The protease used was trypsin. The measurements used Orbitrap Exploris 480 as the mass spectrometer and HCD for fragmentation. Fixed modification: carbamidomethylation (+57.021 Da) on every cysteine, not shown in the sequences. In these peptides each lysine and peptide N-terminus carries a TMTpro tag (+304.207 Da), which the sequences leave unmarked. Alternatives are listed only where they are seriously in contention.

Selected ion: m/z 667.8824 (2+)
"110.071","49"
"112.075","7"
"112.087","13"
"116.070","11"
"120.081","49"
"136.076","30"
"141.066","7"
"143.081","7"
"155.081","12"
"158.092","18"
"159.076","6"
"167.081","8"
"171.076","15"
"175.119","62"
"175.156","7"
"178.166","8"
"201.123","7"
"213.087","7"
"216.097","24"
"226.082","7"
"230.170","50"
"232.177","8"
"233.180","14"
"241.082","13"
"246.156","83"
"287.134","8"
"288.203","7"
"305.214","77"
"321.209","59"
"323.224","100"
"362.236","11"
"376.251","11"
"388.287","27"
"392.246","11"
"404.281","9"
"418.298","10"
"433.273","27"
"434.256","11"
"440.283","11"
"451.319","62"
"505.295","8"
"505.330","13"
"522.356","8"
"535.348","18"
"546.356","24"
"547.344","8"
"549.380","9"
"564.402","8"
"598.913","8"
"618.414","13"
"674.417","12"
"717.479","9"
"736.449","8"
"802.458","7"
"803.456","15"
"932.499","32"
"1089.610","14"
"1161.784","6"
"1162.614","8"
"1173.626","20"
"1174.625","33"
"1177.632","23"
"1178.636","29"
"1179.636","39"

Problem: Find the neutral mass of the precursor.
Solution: Using (m/z − 1.00728) × 2, the mass is 1333.750 Da.

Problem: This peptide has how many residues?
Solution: 10 residues.

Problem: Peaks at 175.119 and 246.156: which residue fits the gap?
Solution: Gap: 71.037 | Match: alanine (A) | Residue mass: 71.037

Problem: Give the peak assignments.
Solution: y_1 175.119 | y_2 246.156 | b_1 392.246 | b_2 505.330 | b_3 618.414 | b_4 717.479 | b_8 1089.610 | y_1-NH3 158.092 | imm. R-NH3 112.087 | intact tag 305.214

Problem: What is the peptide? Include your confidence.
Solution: SLLVGAEDAR [98%]

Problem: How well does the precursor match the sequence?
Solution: m/z calculated: 667.8836. Resulting error: -1.8 ppm.

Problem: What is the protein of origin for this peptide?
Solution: BBSome complex member BBS2 (BBS2, Q9BXC9), residues 623 to 632.

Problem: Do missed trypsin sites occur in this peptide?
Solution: No, none.